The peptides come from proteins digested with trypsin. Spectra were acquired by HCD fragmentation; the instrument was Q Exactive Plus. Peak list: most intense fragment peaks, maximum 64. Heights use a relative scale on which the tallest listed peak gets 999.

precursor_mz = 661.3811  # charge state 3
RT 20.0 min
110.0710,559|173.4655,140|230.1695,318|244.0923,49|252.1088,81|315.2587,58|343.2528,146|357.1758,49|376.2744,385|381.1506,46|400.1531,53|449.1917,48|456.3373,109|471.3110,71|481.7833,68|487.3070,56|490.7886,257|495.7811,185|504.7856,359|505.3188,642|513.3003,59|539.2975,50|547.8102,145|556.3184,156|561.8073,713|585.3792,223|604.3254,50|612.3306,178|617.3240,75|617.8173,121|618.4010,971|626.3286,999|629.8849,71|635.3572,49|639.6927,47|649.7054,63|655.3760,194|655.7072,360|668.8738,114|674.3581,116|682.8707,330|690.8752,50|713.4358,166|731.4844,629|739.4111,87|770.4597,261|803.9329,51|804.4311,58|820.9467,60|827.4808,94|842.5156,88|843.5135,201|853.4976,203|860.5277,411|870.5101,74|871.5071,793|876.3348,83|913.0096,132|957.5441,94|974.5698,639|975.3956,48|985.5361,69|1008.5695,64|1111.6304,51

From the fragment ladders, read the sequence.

Given a precursor m/z of 661.3811 and a charge of 3+, the neutral mass equals 1981.121 Da.

The y-ion series, read from the C-terminus, with a start of 19.018 (water plus a proton):
y1 376.2744: +357.2566 = K(+229.16)
y2 505.3188: +129.0444 = E
y3 618.4010: +113.0822 = L/I
y4 731.4844: +113.0834 = L/I
y5 860.5277: +129.0433 = E
y6 974.5698: +114.0421 = N
y7 1111.6304: +137.0606 = H
Gap between the last y ion and the whole peptide (MH+): 870.50 = a stretch of undetermined residues

Reading the b ions from the N-terminus, with a proton (1.007) as the start:
b1 343.2528: +342.2455 = L/I with the terminal +229.16
b2 456.3373: +113.0845 = L/I
b3 585.3792: +129.0419 = E
b4 713.4358: +128.0566 = Q
b5 770.4597: +57.0239 = G
b6 871.5071: +101.0474 = T
b7 1008.5695: +137.0624 = H

The sequence assigned to this spectrum is (tmt)-IIEQGTHNELLEK(tmt), and its computed mass is 1981.125 Da. Telling L from I takes more than these masses.

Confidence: 0.99
Fragment annotation:
110.0710  imm(H)
230.1695  whole tag
244.0923  internal NE
252.1088  internal HN
315.2587  a1
343.2528  b1
357.1758  internal NEL
376.2744  y1
381.1506  internal HNE
456.3373  b2
487.3070  y2-H2O
495.7811  b7-H2O(2+)
504.7856  b7(2+)
505.3188  y2
547.8102  y7-NH3(2+)
556.3184  y7(2+)
561.8073  b8(2+)
585.3792  b3
617.3240  b9-H2O(2+)
617.8173  b9-NH3(2+)
618.4010  y3
626.3286  b9(2+)
635.3572  y9(2+)
655.3760  p-H2O(3+)
655.7072  p-NH3(3+)
674.3581  b10-NH3(2+)
682.8707  b10(2+)
713.4358  b4
731.4844  y4
739.4111  b11(2+)
770.4597  b5
803.9329  b12(2+)
804.4311  b12(2+) iso1
842.5156  y5-H2O
843.5135  a6
853.4976  b6-H2O
860.5277  y5
871.5071  b6
957.5441  y6-NH3
974.5698  y6
1008.5695  b7
1111.6304  y7